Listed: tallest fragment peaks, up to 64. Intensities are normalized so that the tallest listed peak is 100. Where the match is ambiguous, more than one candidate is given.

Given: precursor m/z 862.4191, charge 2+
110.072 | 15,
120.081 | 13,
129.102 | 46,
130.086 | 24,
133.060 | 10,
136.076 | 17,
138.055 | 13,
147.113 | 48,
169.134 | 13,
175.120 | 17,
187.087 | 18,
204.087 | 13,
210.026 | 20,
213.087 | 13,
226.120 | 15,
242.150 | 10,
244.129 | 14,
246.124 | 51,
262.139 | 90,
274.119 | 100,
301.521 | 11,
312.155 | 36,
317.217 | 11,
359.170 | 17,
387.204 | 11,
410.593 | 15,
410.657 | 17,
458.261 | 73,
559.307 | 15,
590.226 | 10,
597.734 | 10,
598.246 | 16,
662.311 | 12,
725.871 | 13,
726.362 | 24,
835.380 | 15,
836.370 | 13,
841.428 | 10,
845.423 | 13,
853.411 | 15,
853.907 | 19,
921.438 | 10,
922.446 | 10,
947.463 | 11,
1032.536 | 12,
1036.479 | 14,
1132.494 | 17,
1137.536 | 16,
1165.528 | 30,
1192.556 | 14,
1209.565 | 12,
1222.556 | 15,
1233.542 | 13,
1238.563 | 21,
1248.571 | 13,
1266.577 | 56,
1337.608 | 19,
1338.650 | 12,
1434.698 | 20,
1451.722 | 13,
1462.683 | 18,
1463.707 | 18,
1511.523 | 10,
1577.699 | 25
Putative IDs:
1. SWLQYSRDETPVDK	99%
Modifications: none
Theoretical neutral mass: 1722.8213 Da
Intensity explained: 61%
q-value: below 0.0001
Precursor neutral mass: 1722.824 Da
Stretches of unproven order: S1-W2, Y5-D8, P11-V12
Marked peaks: b2 at 274.119 | y2 at 262.139 | y4 at 458.261 | b10 at 1266.577 | a2 at 246.124 | y1 at 147.113 | y1-18 at 129.102 | int PVD at 312.155 | b9 at 1165.528 | b13 at 1577.699 | y1-17 at 130.086 | a12 at 1434.698 | precursor-17(2+) at 853.907 | y11 at 1337.608 | b12 at 1462.683 | imm(Y) at 136.076 | a9 at 1137.536 | precursor-18(2+) at 853.411 | y5 at 559.307 | y2-18 at 244.129 | y10-17 at 1192.556 | b8 at 1036.479 | y12(2+) at 725.871 | b10-18 at 1248.571 | y10 at 1209.565 | b3 at 387.204 | int LQ at 242.150

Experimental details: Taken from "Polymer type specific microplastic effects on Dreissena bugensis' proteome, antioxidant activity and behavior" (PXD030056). Sample species: Dreissena rostriformis bugensis. Sample details: material: digestive gland. Digestion enzyme: trypsin. Measured on Q Exactive HF-X.